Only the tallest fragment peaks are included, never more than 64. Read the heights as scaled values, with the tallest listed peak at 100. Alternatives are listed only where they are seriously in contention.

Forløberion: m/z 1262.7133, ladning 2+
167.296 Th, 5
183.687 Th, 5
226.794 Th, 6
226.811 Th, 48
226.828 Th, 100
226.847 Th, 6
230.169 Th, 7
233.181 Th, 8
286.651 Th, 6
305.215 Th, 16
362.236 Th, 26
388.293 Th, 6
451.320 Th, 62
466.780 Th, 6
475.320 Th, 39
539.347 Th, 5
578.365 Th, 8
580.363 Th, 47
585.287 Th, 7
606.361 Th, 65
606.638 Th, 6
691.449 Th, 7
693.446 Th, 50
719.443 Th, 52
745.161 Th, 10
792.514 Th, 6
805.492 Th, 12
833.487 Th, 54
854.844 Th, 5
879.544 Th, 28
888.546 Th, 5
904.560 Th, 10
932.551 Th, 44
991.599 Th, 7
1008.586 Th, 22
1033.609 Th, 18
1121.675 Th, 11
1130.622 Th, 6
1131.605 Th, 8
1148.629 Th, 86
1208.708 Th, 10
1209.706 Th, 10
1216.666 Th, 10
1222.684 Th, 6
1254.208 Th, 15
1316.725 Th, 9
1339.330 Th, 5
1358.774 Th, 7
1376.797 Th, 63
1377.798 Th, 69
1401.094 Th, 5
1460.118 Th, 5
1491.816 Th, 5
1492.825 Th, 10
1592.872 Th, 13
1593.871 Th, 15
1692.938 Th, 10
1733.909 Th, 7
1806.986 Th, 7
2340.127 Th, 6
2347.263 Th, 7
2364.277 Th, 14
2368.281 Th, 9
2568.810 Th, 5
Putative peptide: (tmtpro)-GLMLNVTDPASIESVLEK(tmtpro) - 99%
Formula: C99[13C]14H192N22[15N]4O35S | Intensity explained: 72% | Bonds covered: 16 of 17 | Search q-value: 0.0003 | Neutral mass: 2523.412 Da | Residues the ladder does not order: P9-A10
Interpreted peaks:
cleaved tag 305.215
b1 362.236
y1 451.320
b2 475.320
a3 578.365
y2 580.363
internal-PASIES 585.287
b3 606.361
a4 691.449
y3 693.446
b4 719.443
y4 792.514
a5 805.492
b5 833.487
y5 879.544
a6 904.560
b6 932.551
y6 1008.586
b7 1033.609
y7 1121.675
b8-18 1130.622
b8-17 1131.605
b8 1148.629
y8 1208.708
y8 13C 1209.706
precursor-17(2+) 1254.208
b10 1316.725
y10-18 1358.774
y10 1376.797
y10 13C 1377.798
y11 1491.816
y12 1592.872
y12 13C 1593.871

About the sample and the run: The sample was digested using trypsin. Data acquired on Orbitrap Fusion Lumos.